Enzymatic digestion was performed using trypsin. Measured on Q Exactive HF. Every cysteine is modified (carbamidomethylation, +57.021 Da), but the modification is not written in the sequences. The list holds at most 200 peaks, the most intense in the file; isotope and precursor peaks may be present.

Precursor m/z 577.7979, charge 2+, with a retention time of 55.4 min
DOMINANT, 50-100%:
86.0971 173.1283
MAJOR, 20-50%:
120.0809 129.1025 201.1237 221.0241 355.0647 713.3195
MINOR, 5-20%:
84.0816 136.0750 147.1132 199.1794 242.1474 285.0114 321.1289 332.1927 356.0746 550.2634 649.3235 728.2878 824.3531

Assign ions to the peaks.
y1 +K	147.1132
y3 +QG	332.1927
y5 +AM[+15.9949]	550.2634
y6 +Y	713.3195
b2 +SI	201.1237
y1-H2O	129.1025
y7-NH3	824.3531
a2	173.1283
internal LQ	242.1474
K-NH3 immonium	84.0816
L/I immonium	86.0971
Y immonium	136.0750

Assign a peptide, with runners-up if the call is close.
SILQYAM[+15.9949]QGK
Est. probability: 99%

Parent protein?
Type I restriction-modification system, S subunit (hsdS, A0A0H2ZM63, Streptococcus pneumoniae), residues 277 to 286 (not unique: other genes encoding it, 1).

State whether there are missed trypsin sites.
Zero missed sites.

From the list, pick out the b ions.
b2.

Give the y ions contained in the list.
y1, y3, y5 and y6.